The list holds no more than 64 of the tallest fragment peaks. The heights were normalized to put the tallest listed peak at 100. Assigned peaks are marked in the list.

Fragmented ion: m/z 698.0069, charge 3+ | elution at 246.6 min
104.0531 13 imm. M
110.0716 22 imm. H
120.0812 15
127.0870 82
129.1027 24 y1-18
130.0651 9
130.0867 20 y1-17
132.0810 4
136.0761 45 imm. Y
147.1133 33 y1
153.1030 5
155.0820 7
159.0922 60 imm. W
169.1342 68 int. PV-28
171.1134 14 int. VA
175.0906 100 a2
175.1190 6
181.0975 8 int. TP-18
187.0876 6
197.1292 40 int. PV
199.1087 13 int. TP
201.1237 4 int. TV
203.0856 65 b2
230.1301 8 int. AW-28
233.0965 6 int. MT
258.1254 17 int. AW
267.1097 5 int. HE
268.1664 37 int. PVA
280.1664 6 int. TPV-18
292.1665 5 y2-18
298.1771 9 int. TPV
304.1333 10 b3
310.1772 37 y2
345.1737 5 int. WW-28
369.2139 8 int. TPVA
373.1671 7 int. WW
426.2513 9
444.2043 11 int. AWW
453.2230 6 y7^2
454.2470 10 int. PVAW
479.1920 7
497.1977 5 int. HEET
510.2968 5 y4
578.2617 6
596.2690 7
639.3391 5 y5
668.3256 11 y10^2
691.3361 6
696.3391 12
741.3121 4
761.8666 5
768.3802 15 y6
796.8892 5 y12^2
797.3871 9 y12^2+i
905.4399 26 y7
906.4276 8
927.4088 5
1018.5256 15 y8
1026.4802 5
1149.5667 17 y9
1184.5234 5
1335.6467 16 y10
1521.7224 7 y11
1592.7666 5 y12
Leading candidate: AMTPVAWWMLHEETVYK
Confidence: 99%
Precursor error: +1.5 ppm | Intensity explained: 80% | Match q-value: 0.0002 | Precursor neutral mass: 2090.999 Da | Order not fixed by the main ion series: A1-M2, P4-V5, T14-V15

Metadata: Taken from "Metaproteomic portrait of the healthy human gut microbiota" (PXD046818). Sample conditions: organism: human gut metagenome; material: feces; clinical group: healthy. Digestion enzyme: trypsin. Precursors were fragmented using HCD; instrument: orbitrap.